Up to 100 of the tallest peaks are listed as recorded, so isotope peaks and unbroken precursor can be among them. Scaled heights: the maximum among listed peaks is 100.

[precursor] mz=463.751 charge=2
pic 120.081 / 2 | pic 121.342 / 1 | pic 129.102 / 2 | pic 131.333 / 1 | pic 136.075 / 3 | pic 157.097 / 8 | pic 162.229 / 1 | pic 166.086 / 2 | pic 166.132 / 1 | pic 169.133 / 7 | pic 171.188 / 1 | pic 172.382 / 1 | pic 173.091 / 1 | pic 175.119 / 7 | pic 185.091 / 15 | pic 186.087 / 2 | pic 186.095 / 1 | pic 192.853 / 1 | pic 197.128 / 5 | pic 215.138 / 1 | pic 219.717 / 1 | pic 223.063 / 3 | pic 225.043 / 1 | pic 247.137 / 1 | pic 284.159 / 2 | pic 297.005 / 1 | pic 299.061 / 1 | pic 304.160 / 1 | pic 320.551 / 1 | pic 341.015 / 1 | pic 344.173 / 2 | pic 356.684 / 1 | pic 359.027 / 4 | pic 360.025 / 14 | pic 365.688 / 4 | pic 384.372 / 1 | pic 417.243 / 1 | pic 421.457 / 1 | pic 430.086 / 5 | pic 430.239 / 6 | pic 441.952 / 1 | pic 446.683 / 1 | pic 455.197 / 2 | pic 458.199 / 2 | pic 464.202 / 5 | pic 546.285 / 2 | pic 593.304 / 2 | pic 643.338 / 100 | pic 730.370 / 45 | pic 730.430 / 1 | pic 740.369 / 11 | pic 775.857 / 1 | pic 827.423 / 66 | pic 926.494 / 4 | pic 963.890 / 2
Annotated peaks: y1 +R (175.119) | y2 +E (304.160) | y3 +L (417.243) | y4 +E (546.285) | y5 +P (643.338) | y6 +S (730.370) | y6(2+) (365.688) | y7 +P (827.423) | b2 +VP (197.128) | b3 +S (284.159) | y6-18(2+) (356.684) | a2 (169.133) | prec (926.494) | internal PS-28 (157.097) | internal PS (185.091) | internal PS 13C (186.095)
Rank 1: VPSPELER, 99%
Molecular formula: C40H67N11O14
Matched intensity: 76%
Backbone bonds with an ion: 7 of 7
Source protein: Potassium transporter 13 (POT13, Q8LPL8)
Stretches of unproven order: none

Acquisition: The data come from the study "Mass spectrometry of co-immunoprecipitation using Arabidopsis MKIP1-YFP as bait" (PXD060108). Biological source: Arabidopsis thaliana. Sample details: strain: Col-0; extract: anti-YFP co-immunoprecipitate. Digestion was done with trypsin. What were the spectra measured on? Q Exactive. Processing: isotope clusters collapsed and converted to charge 1; other peaks left as measured.